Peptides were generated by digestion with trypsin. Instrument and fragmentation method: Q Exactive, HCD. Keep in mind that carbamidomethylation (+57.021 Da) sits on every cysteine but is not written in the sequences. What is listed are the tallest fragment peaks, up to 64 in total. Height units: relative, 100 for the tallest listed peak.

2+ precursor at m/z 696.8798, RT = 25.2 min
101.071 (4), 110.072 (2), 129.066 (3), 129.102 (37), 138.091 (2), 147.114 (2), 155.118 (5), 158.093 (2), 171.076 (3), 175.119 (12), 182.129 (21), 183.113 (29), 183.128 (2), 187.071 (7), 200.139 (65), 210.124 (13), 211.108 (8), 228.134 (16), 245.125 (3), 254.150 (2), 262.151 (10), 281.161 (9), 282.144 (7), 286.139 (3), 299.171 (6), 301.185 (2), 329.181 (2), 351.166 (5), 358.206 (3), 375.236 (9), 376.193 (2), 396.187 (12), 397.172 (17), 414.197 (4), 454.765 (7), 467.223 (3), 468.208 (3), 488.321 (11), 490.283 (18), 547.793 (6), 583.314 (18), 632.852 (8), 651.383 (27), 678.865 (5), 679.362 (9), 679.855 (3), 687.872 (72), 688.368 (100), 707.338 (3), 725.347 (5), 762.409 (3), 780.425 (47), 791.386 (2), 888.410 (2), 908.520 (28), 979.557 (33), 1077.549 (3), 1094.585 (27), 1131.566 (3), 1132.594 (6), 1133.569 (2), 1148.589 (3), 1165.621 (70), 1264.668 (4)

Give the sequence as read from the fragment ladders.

Neutral precursor mass: 1391.745 Da, from m/z 696.8798 at charge 2+.

y ions read from the C-terminal end; the starting point is water plus a proton (19.018):
y1 175.119: +156.101 = R
y2 262.151: +87.032 = S
y3 375.236: +113.085 = L/I
y4 488.321: +113.085 = L/I
y5 651.383: +163.062 = Y
y6 780.425: +129.042 = E
y7 908.520: +128.095 = K
y8 979.557: +71.037 = A
y9 1094.585: +115.028 = D
y10 1165.621: +71.036 = A
Last y ion to MH+: 227.13 = a mass that would fit A + R, or L/I + N, or Q + V

Series: b; read from: N-terminus; start: a proton (1.007):
b2 228.134: +227.127 = a mass that would fit A + R, or L/I + N, or Q + V
b3 299.171: +71.037 = A
b4 414.197: +115.026 = D

These steps get as far as [227.127 Da]ADAKEYLLSR, leaving the gaps open. L stands for leucine or isoleucine, which have the same mass.

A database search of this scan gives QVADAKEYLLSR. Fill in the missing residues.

- QV: calculated 227.127, observed 227.127
Whole peptide: calculated 1391.741 Da, measured 1391.745.

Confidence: 0.99
Fragment annotation:
175.119	y1
262.151	y2
375.236	y3
488.321	y4
651.383	y5
780.425	y6
908.520	y7
454.765	y7^2+
979.557	y8
490.283	y8^2+
1094.585	y9
547.793	y9^2+
1165.621	y10
583.314	y10^2+
632.852	y11^2+
228.134	b2
299.171	b3
414.197	b4
158.093	y1-17
245.125	y2-17
358.206	y3-17
762.409	y6-18
1077.549	y9-17
1148.589	y10-17
210.124	b2-18
211.108	b2-17
281.161	b3-18
282.144	b3-17
396.187	b4-18
397.172	b4-17
467.223	b5-18
468.208	b5-17
725.347	b7-17
888.410	b8-17
101.071	a1
200.139	a2
687.872	precursor-18^2+
688.368	precursor-17^2+
187.071	int(AD)
286.139	int(VAD)
329.181	int(AKE)